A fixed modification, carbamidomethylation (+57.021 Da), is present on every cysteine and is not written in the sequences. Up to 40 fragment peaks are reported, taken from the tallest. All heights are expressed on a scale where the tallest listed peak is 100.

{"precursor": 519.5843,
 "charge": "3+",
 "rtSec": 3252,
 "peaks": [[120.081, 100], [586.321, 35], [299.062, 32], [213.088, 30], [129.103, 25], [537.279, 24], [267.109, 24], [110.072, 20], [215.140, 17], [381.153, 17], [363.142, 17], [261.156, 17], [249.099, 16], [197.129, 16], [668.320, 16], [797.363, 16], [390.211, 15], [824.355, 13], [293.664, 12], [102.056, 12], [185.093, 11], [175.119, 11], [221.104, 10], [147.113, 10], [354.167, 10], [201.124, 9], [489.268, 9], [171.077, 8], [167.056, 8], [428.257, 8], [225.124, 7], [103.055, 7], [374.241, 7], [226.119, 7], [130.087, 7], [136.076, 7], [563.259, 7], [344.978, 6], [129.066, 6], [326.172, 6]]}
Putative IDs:
1) EHNISAGDFPDINK (99%)
PTMs: none; Elemental formula: C67H101N19O24; Monoisotopic mass: 1555.7267 Da; Mass error: +2.8 ppm; Intensity explained: 64%; From protein: BMA-RME-1, isoform b (Bma-rme-1, A0A1I9G8A8); Position in protein: 354-367; Protein's organism: Brugia malayi
Peaks accounted for: 147.113 = y1, 261.156 = y2, 374.241 = y3, 489.268 = y4, 586.321 = y5, 293.664 = y5++, 267.109 = b2, 381.153 = b3, 824.355 = b8, 129.103 = y1-H2O, 130.087 = y1-NH3, 249.099 = b2-H2O, 363.142 = b3-H2O, 563.259 = b5-H2O, 102.056 = a1, 129.066 = int. AG, 185.093 = int. PD-CO, 201.124 = int. IS, 213.088 = int. PD, 326.172 = int. PDI, 110.072 = immonium H, 120.081 = immonium F

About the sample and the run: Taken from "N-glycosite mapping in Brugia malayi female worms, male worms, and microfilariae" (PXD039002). The sample was obtained from Brugia malayi. Conditions of this sample: material: microfilariae; time: microfilariae; treatment: PNGase F deglycosylation in 18O water; extract: total tryptic peptides (no enrichment). Proteins were cut into peptides with trypsin. The instrument was Q Exactive, and the fragmentation method was HCD.